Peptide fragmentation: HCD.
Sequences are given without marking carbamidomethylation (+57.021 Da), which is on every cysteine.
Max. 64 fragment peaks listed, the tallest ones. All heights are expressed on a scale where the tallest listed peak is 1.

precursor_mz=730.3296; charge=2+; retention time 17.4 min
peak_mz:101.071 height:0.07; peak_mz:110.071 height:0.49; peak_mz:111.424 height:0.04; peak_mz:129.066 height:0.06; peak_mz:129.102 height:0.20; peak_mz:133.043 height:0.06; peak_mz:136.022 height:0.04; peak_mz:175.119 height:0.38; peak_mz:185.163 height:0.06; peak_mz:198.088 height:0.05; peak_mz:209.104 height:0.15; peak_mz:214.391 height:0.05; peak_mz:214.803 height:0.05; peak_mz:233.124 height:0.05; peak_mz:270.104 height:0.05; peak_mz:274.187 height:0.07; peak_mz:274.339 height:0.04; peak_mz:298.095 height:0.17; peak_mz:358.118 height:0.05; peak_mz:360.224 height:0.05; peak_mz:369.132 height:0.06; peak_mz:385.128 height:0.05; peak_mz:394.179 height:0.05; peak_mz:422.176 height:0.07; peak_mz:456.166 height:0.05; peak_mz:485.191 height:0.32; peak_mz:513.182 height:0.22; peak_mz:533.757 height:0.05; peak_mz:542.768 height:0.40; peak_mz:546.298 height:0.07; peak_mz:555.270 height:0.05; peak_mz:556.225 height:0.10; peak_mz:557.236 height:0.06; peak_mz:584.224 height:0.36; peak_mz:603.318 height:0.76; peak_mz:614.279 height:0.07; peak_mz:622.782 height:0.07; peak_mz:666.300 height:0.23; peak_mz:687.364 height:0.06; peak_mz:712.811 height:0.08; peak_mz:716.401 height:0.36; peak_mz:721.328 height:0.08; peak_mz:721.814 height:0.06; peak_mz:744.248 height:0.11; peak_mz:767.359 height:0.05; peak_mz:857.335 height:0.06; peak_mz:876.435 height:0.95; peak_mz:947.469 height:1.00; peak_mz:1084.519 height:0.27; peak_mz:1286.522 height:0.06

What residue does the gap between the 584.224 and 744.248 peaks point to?
Gap 160.024: cysteine (C) with carbamidomethylation, residue mass 160.031.

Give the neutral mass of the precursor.
Neutral mass = 2 × (m/z − 1.00728) = 1458.645 Da.

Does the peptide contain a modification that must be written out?
Reportable modification: yes; carbamylation on the N-terminus.

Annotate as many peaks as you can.
947.469: y9
876.435: y8
603.318: y6
110.071: imm(H)
542.768: y10^2
175.119: y1
716.401: y7
584.224: b5
485.191: a4
1084.519: y10
513.182: b4
298.095: internal CH
209.104: internal HA
744.248: b6
556.225: a5
721.328: p-H2O^2
622.782: y11^2
546.298: y5
614.279: y11-NH3^2
274.187: y2
721.814: p-NH3^2
133.043: imm(C(cam))
857.335: b7
369.132: internal CHA
533.757: y10-H2O^2
198.088: b2-H2O
358.118: b3-H2O

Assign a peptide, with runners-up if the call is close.
[Carbamyl]-ATCHACIGGTNVR (99%)

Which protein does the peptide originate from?
Eukaryotic initiation factor 4A-II (EIF4A2, Q14240), residues 130 to 142.